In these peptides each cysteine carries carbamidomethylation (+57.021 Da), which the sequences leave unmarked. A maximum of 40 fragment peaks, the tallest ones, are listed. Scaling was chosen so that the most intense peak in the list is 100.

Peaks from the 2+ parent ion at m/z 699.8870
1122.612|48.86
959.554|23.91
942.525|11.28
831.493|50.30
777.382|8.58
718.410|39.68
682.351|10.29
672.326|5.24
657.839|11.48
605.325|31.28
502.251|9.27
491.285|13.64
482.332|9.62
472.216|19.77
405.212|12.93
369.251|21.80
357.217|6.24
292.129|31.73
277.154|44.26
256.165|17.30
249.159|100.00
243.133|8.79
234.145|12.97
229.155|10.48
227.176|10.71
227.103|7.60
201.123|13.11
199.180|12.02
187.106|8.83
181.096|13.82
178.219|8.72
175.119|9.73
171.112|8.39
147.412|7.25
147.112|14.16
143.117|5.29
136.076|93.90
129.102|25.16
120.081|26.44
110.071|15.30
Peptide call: YIYQLLNSGLSK
Chance of being right: 99%
Mods: none
Theoretical neutral mass: 1397.7555 Da
Mass error: +2.8 ppm
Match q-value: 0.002
Termini: one end was not made by the enzyme
Order not shown by the fragments: Y1-I2, S8-L10
Peak labels: 129.10 (y1-H2O+), 136.08 (imm(Y)), 143.12 (GL-CO internal), 147.11 (y1+), 171.11 (GL internal), 199.18 (LL-CO internal), 201.12 (LS internal), 227.18 (LL internal), 234.15 (y2+), 249.16 (a2+), 277.15 (b2+), 292.13 (YQ internal), 405.21 (IYQ internal), 491.29 (y5+), 605.33 (y6+), 718.41 (y7+), 831.49 (y8+), 942.53 (y9-NH3+), 959.55 (y9+), 1122.61 (y10+)

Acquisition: Recorded for this sample: run type: standard; material: synthetic tryptic peptide pool. The measurements used Orbitrap Fusion ETD as the mass spectrometer and HCD for fragmentation. Material: synthetic peptides.